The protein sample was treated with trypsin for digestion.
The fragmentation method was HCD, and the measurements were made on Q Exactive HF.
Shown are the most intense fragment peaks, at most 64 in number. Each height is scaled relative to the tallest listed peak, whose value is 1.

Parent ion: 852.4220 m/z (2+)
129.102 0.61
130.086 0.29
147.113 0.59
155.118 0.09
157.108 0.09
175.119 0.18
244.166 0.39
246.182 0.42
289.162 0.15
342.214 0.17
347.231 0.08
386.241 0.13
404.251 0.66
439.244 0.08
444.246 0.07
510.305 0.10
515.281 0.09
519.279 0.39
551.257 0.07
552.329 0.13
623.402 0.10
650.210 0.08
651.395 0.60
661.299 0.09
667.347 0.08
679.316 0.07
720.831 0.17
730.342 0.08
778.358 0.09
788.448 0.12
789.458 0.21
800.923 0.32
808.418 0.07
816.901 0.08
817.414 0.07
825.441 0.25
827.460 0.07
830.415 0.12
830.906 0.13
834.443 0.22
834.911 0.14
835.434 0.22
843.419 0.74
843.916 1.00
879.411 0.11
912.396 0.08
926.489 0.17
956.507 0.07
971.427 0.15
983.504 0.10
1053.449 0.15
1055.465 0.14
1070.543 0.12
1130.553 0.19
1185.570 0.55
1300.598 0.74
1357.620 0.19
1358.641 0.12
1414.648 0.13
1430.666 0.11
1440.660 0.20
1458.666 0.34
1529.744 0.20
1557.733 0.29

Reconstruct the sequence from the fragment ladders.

A neutral mass of 1702.829 Da follows from the precursor at m/z 852.4220 with charge 2+.

y series from the C-terminal end, starting value H2O + H+ (19.018):
y1 147.113: +128.095 = K
y2 246.182: +99.069 = V
y3 347.231: +101.049 = T
y4 404.251: +57.020 = G
y5 519.279: +115.028 = D
y(n) 778.358: +259.079 = residues not identified by this step
y(n) 879.411: +101.053 = T
y(n) 1053.449: +174.038 = residues not identified by this step
End of the y ladder to MH+: 650.39 = residues not identified by this step

b ladder, read from the N-terminal end, beginning with a proton (1.007):
b(n) 439.244: +438.237 = residues not identified by this step
b(n) 552.329: +113.085 = L/I
b(n) 651.395: +99.066 = V
b(n) 825.441: +174.046 = maybe S + S
b(n) 926.489: +101.048 = T
b(n) 983.504: +57.015 = G
b(n) 1070.543: +87.039 = S
b(n) 1185.570: +115.027 = D
b(n) 1300.598: +115.028 = D
b(n) 1357.620: +57.022 = G
b(n) 1458.666: +101.046 = T
b(n) 1557.733: +99.067 = V
Gap between the last b ion and the whole peptide (MH+, less water): 128.09 = K

Sequence with mass gaps: [438.237]LV[174.046]TGSDDGTVK. L = Leu or Ile.

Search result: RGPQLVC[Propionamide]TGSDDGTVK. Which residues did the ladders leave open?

438.237 Da is RGPQ, whose residues add up to 438.234.
174.046 Da is C[Propionamide], whose residues add up to 174.046.
Peptide mass: 1702.831 Da (calculated).

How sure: 0.90
Fragment assignments: y1 at 147.11 | y2 at 246.18 | y3 at 347.23 | y4 at 404.25 | y5 at 519.28 | y8 at 778.36 | y9 at 879.41 | y10 at 1053.45 | b4 at 439.24 | b5 at 552.33 | b6 at 651.40 | b7 at 825.44 | b8 at 926.49 | b9 at 983.50 | b10 at 1070.54 | b11 at 1185.57 | b12 at 1300.60 | b13 at 1357.62 | b13^2+ at 679.32 | b14 at 1458.67 | b15 at 1557.73 | y1-18 at 129.10 | y1-17 at 130.09 | y4-18 at 386.24 | b7-17 at 808.42 | b14-18 at 1440.66 | b14-18^2+ at 720.83 | a6 at 623.40 | a14 at 1430.67 | a15 at 1529.74 | precursor-18^2+ at 843.42 | precursor-17^2+ at 843.92